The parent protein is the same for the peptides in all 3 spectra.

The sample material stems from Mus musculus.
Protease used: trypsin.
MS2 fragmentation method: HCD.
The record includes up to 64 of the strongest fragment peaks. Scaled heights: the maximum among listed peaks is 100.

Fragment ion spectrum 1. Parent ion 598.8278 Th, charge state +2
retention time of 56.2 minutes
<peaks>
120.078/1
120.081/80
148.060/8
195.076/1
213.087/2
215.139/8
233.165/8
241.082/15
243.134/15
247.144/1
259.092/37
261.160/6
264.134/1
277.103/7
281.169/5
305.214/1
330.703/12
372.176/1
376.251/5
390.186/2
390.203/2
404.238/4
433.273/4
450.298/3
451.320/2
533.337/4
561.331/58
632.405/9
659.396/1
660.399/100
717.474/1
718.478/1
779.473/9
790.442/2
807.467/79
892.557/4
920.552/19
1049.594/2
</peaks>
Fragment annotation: y1 +E (148.060), y2 +E (277.103), y3 +L (390.186), b1 +[+304.2071]-A (376.251), b2 +G (433.273), b3 +Q (561.331), b4 +V (660.399), b5 +F (807.467), b6 +L (920.552), b7 +E (1049.594), y2-H2O (259.092), y3-H2O (372.176), b5-NH3 (790.442), a3 (533.337), a4 (632.405), a5 (779.473), a6 (892.557), internal-LE-CO (215.139), internal-FL-CO (233.165), internal-LE (243.134), internal-VF (247.144), internal-FL (261.160), internal-FLE (390.203), F immonium (120.081), tag ion (305.214)
Interpretation: [+304.2071]-AGQVFLEE - 99%

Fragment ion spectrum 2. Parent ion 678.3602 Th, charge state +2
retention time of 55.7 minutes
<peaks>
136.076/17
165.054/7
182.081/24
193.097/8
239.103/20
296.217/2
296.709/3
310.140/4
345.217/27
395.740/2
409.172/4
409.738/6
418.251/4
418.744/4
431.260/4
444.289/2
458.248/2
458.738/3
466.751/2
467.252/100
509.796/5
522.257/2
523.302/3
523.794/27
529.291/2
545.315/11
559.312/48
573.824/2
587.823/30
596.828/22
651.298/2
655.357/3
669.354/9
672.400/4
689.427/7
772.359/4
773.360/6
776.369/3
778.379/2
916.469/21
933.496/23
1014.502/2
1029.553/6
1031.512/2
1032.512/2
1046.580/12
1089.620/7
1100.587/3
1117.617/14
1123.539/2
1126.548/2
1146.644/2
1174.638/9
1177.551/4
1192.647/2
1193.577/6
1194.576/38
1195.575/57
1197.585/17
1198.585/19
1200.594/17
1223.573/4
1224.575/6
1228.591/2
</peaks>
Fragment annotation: y1 +Y (182.081), y2 +G (239.103), y3 +A (310.140), b3 +[+304.2071]-RLD (689.427), b4^2 +E (409.738), b5 +D (933.496), b5^2 (467.252), b6 +L (1046.580), b6^2 (523.794), b7 +A (1117.617), b7^2 (559.312), b8 +G (1174.638), b8^2 (587.823), b3-NH3 (672.400), b5-NH3 (916.469), b5-H2O^2 (458.248), b5-NH3^2 (458.738), b6-NH3 (1029.553), b7-NH3 (1100.587), a7 (1089.620), a8 (1146.644), parent-H2O^2 (669.354), Y immonium (136.076)
Interpretation: [+304.2071]-RLDEDLAGY - 99%

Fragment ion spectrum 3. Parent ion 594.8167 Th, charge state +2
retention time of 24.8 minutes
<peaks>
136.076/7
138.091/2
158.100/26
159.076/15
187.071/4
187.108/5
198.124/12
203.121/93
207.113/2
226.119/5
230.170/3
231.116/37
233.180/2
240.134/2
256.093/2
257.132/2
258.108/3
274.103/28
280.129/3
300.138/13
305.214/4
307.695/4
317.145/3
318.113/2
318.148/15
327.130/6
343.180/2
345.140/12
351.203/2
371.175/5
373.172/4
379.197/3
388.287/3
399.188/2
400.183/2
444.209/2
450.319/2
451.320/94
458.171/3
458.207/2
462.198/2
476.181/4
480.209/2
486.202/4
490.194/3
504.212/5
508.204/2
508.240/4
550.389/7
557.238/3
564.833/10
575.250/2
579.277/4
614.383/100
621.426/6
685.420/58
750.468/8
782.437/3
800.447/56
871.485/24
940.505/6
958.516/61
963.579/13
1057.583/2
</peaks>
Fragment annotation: y1 +K[+304.2071] (451.320), y2 +Y (614.383), y3 +A (685.420), y4 +D (800.447), y5 +A (871.485), y6 +S (958.516), y7 +V (1057.583), b2 +MV (231.116), b3 +S (318.148), b5 +AD (504.212), b6 +A (575.250), y4-H2O (782.437), y6-H2O (940.505), b3-H2O (300.138), b4-H2O (371.175), b5-H2O (486.202), b6-H2O (557.238), a2 (203.121), internal-SA (159.076), internal-AD (187.071), internal-VS (187.108), internal-SAD-H2O (256.093), internal-ADA (258.108), internal-SAD (274.103), internal-SADA (345.140), internal-VSAD (373.172), Y immonium (136.076), tag ion (305.214)
Interpretation: MVSADAYK[+304.2071] - 99%

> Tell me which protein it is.
2',3'-cyclic-nucleotide 3'-phosphodiesterase (Cnp, P16330).

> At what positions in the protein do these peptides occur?
MVSADAYK (80-87), RLDEDLAGY (102-110), AGQVFLEE (204-211).

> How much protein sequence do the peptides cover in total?
Coverage by residue: 25 of 420 (6%).